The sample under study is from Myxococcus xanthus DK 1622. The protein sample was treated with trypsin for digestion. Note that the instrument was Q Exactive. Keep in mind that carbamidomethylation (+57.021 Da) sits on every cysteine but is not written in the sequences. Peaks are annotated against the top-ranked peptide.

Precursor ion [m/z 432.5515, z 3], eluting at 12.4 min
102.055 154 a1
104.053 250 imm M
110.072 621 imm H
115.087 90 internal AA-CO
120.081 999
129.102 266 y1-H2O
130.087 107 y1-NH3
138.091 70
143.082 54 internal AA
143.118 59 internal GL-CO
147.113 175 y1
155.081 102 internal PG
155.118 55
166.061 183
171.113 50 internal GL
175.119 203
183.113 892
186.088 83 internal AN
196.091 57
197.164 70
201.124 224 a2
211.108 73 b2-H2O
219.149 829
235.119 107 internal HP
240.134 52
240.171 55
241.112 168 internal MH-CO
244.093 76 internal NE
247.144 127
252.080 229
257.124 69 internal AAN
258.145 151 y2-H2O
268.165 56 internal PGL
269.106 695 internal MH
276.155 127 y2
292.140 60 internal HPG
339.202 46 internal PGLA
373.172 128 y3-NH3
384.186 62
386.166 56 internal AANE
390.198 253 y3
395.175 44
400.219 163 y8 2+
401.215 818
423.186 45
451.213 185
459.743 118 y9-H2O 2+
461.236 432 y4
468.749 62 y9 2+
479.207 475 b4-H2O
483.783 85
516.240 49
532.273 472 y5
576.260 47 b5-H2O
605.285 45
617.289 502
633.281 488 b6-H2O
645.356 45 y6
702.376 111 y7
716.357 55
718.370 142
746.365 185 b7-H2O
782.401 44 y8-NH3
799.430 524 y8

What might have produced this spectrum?
EVMHPGLAANEK, confident

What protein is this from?
Peptidase, M19 family (MXAN_3638, Q1D698), residues 390 to 401.

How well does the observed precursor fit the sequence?
The theoretical value, m/z 432.5519, yields a relative error of -1.0 ppm.